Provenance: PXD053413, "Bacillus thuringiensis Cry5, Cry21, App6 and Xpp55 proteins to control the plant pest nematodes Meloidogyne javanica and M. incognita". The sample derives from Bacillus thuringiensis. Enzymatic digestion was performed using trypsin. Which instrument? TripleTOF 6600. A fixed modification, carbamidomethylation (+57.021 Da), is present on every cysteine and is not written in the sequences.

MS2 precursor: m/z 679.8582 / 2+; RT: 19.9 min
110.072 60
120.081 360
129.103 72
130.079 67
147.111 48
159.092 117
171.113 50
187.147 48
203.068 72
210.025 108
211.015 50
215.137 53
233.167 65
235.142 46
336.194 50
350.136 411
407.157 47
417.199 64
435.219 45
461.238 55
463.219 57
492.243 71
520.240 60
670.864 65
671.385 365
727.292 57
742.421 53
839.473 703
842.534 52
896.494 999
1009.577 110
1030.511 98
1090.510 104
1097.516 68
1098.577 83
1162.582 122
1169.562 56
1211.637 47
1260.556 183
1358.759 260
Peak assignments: [(671.39, "y6"), (336.19, "y6²⁺"), (742.42, "y7 +A"), (839.47, "y8 +P"), (896.49, "y9 +G"), (1009.58, "y10 +I"), (203.07, "b2 +SD"), (350.14, "b3 +F"), (463.22, "b4 +I"), (520.24, "b5 +G"), (492.24, "a5"), (171.11, "internal IG"), (120.08, "immonium F")]
Leading candidate: SDFIGPAPLSQAR
ID confidence: high
Could also be: nothing close
PTMs: none
Monoisotopic mass: 1357.6990 Da
Precursor mass error: +2.1 ppm
Share of listed intensity explained: 61%
Cleavages seen: 6 of 12
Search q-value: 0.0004
Order not fixed by the main ion series: S1-D2, P8-R13